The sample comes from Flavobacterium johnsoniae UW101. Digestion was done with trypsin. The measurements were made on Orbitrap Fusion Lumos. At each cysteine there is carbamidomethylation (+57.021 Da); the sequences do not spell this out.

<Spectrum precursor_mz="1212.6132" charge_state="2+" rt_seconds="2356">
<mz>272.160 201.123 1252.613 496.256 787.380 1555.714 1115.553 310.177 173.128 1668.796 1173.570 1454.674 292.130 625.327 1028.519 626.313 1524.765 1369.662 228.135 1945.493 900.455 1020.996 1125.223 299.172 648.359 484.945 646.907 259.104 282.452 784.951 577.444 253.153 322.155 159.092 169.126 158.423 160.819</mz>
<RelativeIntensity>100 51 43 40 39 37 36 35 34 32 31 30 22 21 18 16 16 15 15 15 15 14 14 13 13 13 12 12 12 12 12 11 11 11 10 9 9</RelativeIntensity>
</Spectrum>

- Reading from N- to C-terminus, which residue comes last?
  The residue is lysine (K).

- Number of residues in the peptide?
  22 residues in total.

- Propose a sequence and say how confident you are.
  * TVALNSGILTSDHSGAIYQWYK - 99%

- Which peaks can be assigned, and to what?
  y2+ (310.18), y3+ (496.26), y5+ (787.38), y6+ (900.46), y8+ (1028.52), y9+ (1115.55), y10+ (1252.61), y12+ (1454.67), y13+ (1555.71), y14+ (1668.80), b2+ (201.12), b3+ (272.16), b16+ (1524.77), b7-H2O+ (625.33), b7-NH3+ (626.31), a2+ (173.13), LN internal (228.14), NSG internal (259.10), YQ internal (292.13), ALN internal (299.17), W immonium (159.09)

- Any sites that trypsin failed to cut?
  None present.

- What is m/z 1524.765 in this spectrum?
  m/z 1524.765 is assigned as b16+, that is, the first 16 residues (TVALNSGILTSDHSGA), charge 1+.

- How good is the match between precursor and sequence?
  The error is -0.1 ppm, given a calculated m/z of 1212.6133.

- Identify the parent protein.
  Conserved repeat domain protein (Fjoh_2687, A5FGF2), residues 1371 to 1392.